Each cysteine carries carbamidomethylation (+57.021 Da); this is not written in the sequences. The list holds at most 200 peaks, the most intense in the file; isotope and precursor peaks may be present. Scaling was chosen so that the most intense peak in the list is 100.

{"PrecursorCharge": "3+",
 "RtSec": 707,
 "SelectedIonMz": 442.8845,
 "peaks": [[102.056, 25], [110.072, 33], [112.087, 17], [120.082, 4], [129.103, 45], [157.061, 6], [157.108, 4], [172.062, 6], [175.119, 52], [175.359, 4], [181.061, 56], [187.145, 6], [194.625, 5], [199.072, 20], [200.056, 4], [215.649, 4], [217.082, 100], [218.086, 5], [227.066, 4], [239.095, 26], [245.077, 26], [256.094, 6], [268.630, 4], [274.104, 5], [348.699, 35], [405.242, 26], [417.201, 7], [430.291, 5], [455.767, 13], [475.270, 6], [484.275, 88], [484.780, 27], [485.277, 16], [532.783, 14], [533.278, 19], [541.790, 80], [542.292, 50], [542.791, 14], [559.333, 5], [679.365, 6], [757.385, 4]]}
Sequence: DEDGTIHEVRR - 99%
Mods: none
Intensity explained: 78%
Protein: Carboxynorspermidine/carboxyspermidine decarboxylase (Pden_2956, A1B696)
Protein positions: 347-357
Taxon: Paracoccus denitrificans
Residues whose order the peaks leave open: D1-E2, V9-R10
Marked peaks: y_1 = 175.12; y_3 = 430.29; y_3++ = 215.65; y_4 = 559.33; y_5++ = 348.70; y_6++ = 405.24; y_7++ = 455.77; y_8++ = 484.28; y_9++ = 541.79; b_2 = 245.08; y_1-H2O = 157.11; y_5-NH3 = 679.37; y_8-H2O++ = 475.27; y_9-H2O++ = 532.78; y_9-NH3++ = 533.28; b_2-H2O = 227.07; a_2 = 217.08; int(DGT-H2O) = 256.09; int(DGT) = 274.10; Imm-E = 102.06; Imm-H = 110.07; Imm-R-NH3 = 112.09; a_2 isotope = 218.09; y_8++ isotope = 484.78; y_8++ 2nd isotope = 485.28; y_9++ isotope = 542.29; y_9++ 2nd isotope = 542.79

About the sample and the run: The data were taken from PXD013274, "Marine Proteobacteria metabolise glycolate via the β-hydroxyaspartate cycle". The specimen is from Paracoccus denitrificans PD1222. The protease used was trypsin. The peptides were measured on Q Exactive.